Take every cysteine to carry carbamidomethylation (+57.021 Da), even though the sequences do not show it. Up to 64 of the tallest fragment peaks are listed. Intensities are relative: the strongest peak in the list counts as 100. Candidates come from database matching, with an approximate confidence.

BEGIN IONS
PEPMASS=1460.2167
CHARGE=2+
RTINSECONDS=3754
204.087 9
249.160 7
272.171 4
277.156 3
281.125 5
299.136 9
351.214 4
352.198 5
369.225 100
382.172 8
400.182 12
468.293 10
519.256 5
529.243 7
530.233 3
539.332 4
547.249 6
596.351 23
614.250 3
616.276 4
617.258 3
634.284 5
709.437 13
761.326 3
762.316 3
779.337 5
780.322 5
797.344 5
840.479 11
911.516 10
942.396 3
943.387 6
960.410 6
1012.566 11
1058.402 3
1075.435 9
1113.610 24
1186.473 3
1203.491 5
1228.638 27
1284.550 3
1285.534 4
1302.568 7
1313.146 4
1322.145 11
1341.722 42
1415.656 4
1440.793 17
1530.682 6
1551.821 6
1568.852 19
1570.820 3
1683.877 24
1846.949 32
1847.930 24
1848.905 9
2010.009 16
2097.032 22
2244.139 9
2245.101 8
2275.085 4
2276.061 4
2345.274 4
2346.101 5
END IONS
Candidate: YIPSNTFSYYDQVLDTTAMLGAVPPR
Assignment confidence: 99%
Modified residues: none | Formula: C133H199N31O41S | Error: +1.0 ppm | Cleavages seen: 19 of 25 | Neutral mass: 2918.419 Da | Residues the ladder does not order: Y1-I2, P3-F7, P25-R26
Ion assignments: {"a2": 249.16, "y2": 272.17, "b2": 277.16, "int. PSN-H2O": 281.13, "int. PSN": 299.14, "y3-H2O": 351.21, "y3-NH3": 352.20, "y3": 369.23, "int. PSNT": 400.18, "y4": 468.29, "y5": 539.33, "int. PSNTF": 547.25, "y6": 596.35, "int. PSNTFS": 634.28, "y7": 709.44, "y8": 840.48, "y9": 911.52, "y10": 1012.57, "y11": 1113.61, "y12": 1228.64, "y24-H2O^2": 1313.15, "y24^2": 1322.15, "y13": 1341.72, "y14": 1440.79, "y15-NH3": 1551.82, "y15": 1568.85, "y16": 1683.88, "y17": 1846.95, "y18": 2010.01, "y19": 2097.03}

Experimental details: Proteins were digested with trypsin. Data acquired on Q Exactive HF.